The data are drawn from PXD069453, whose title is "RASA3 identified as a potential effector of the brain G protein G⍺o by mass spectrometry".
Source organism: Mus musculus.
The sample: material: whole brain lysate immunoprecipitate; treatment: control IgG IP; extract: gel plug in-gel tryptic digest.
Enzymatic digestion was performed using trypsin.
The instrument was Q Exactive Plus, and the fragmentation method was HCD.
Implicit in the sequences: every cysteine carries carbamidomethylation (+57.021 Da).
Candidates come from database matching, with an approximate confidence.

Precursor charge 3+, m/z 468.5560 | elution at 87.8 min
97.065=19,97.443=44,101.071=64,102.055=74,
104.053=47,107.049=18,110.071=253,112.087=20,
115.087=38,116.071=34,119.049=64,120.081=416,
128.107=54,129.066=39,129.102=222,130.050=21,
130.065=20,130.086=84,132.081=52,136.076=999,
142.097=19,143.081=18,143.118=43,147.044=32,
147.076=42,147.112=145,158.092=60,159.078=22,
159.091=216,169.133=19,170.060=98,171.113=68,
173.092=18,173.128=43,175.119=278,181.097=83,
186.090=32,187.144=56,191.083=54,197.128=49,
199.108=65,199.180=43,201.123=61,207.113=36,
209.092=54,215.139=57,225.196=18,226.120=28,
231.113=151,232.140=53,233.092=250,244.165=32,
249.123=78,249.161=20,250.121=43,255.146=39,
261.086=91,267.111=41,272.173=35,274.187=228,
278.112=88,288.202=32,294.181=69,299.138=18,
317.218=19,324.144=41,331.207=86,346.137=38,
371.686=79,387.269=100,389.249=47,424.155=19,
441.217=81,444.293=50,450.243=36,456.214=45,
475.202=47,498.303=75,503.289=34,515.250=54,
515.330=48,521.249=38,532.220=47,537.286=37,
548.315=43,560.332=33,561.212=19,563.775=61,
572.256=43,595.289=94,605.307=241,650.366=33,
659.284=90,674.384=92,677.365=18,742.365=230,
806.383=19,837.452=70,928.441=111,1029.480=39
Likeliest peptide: no peptide assigned
Observed mass: 1402.646 Da